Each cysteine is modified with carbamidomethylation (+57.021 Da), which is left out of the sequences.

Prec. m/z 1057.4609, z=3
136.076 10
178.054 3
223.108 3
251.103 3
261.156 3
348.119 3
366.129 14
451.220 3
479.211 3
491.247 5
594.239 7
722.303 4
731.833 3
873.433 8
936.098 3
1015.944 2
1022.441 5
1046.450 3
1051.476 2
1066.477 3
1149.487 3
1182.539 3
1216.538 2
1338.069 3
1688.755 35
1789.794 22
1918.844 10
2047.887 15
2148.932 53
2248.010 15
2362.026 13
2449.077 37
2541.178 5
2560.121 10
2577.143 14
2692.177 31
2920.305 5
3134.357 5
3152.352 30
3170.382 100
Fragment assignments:
y2: 261.156
y4: 491.247
y8: 873.433
y13 2+: 731.833
y15: 1688.755
y16: 1789.794
y17: 1918.844
y18: 2047.887
y19: 2148.932
y20: 2248.010
y21: 2362.026
y22: 2449.077
y23: 2577.143
y24: 2692.177
y26: 2920.305
b2: 251.103
b3: 366.129
b4: 479.211
b5: 594.239
b6: 722.303
b9: 1022.441
b20 2+: 1149.487
y18-NH3 2+: 1015.944
y22-NH3 2+: 1216.538
y23-NH3: 2560.121
y24-NH3 2+: 1338.069
b3-H2O: 348.119
a2: 223.108
a4: 451.220
parent: 3170.382
Y immonium: 136.076
What it could be: {"YSDLDQSNVTEETPEGEEHHPVADTENK": "99%"}
Elemental formula: C131H196N36O56
Monoisotopic mass: 3169.3596 Da
Mass error: +0.4 ppm
Intensity explained: 89%
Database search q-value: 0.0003
Source protein: SERPINE1 mRNA-binding protein 1 (SERBP1, Q8NC51)
Position in protein: 246-273
Organism: Homo sapiens
Measured neutral mass: 3169.361 Da
Termini: one end was not made by the enzyme
Order taken from the database: Y1-S2, P14-E15, G16-H20, P21-D24, T25-E26, N27-K28

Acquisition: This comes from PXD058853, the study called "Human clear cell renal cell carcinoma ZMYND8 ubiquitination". The sample was taken from Homo sapiens. Conditions of this sample: strain: HEK293T; material: cell lysate immunoprecipitate; genotype: overexpression of tagged ZMYND8, ubiquitin and SPOP. The proteins had been digested by trypsin. Instrument = LTQ Orbitrap Elite. The software merged each recognised isotope cluster into one peak at charge 1.